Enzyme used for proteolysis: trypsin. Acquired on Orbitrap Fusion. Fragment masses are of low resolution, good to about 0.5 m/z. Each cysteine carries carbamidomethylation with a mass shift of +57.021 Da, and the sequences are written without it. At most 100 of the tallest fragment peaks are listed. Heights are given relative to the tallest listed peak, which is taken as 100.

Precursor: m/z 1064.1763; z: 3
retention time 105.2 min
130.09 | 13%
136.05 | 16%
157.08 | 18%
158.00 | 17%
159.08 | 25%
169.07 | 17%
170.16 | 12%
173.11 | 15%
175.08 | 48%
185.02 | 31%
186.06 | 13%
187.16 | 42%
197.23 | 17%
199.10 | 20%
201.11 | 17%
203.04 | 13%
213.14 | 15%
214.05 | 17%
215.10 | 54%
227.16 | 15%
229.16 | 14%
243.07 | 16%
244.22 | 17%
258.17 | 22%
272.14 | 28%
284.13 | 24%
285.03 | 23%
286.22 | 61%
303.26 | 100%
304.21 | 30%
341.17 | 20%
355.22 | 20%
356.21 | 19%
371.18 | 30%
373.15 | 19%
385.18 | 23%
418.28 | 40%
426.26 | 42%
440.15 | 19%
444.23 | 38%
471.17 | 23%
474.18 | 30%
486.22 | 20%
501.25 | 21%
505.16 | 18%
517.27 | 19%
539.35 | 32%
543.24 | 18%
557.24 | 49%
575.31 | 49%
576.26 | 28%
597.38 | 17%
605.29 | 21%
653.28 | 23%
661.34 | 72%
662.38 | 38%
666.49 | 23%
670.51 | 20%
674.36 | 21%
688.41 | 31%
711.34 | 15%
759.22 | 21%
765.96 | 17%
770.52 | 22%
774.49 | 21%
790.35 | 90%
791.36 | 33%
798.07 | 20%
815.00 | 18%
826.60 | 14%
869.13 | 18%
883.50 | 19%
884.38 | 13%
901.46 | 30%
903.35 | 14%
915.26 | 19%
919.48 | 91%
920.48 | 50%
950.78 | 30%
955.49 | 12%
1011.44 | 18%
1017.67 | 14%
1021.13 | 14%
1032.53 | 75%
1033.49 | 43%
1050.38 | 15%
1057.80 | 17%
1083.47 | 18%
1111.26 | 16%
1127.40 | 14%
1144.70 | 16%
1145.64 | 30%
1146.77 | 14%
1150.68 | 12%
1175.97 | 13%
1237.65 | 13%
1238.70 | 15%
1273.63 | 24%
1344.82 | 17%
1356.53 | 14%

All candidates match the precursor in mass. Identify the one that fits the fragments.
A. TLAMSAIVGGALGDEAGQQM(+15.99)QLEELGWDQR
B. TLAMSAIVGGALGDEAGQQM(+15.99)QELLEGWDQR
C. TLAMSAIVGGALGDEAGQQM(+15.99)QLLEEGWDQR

Answer: C
Matched b and y ions per candidate: 14 for A, 14 for B and 16 for C.

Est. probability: 0.98
Identified fragments: imm W (159.08), y1+ (175.08), a2+ (187.16), b2+ (215.10), a3+ (258.17), b3+ (286.22), y2+ (303.26), y3+ (418.28), b5-H2O+ (486.22), b6+ (575.31), y5+ (661.34), y5+ 13C (662.38), b7+ (688.41), y6+ (790.35), y6+ 13C (791.36), b10-H2O+ (883.50), b10-H2O+ 13C (884.38), b10+ (901.46), y7+ (919.48), y7+ 13C (920.48), y8+ (1032.53), y8+ 13C (1033.49), y9+ or y20++ (1145.64), y10+ (1273.63)